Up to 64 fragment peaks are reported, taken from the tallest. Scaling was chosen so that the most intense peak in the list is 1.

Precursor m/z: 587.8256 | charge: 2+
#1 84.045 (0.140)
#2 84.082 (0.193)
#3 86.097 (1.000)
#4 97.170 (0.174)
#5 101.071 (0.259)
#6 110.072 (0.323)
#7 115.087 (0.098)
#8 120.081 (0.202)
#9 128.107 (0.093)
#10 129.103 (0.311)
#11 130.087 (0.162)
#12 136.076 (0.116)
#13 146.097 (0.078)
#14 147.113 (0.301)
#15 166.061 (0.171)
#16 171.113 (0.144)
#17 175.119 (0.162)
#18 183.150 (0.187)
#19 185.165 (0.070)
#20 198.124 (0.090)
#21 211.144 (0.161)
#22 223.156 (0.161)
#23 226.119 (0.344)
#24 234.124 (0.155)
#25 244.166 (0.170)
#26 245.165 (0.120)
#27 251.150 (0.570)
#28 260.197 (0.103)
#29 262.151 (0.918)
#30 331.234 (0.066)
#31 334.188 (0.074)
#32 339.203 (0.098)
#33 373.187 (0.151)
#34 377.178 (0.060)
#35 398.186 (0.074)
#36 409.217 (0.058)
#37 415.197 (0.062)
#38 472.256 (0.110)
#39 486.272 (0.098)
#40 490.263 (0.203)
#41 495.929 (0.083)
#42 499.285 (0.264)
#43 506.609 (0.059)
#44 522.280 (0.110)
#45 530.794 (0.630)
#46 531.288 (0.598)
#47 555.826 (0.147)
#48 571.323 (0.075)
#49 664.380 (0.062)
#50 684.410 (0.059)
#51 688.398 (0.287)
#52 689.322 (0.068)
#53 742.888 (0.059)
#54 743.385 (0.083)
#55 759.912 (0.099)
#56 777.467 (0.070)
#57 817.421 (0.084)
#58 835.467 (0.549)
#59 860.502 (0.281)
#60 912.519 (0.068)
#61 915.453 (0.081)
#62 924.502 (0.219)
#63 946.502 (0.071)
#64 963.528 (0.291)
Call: LHM[Oxidation]LWFALK
P(correct): 0.99
Could also be: none found
Mods: oxidation on M3 | Chemical formula: C58H87N13O11S | Precursor error: -0.2 ppm | Intensity explained: 42% | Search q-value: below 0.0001 | Protein's organism: Drosophila melanogaster | Residues whose order the peaks leave open: W5-F6
Peak assignments: 84.08 is imm K-NH3; 86.10 is imm L/I; 110.07 is imm H; 120.08 is imm F; 129.10 is y1-H2O; 130.09 is y1-NH3; 147.11 is y1; 223.16 is a2; 251.15 is b2; 260.20 is y2; 331.23 is y3; 334.19 is b3-CH4SO; 398.19 is b3; 499.29 is y8-CH4SO 2+; 531.29 is y8 2+; 555.83 is precursor-CH4SO 2+; 664.38 is y5; 777.47 is y6; 860.50 is y7-CH4SO; 915.45 is b7; 924.50 is y7

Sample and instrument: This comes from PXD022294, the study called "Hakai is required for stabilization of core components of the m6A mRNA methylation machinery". Sample species: Drosophila melanogaster. The sample: strain: S2R+; material: cells; genotype: control knockdown (lacZ dsRNA). Proteins were subjected to digestion with trypsin. The mass spectrometer used was Q Exactive Plus, with HCD as the fragmentation method.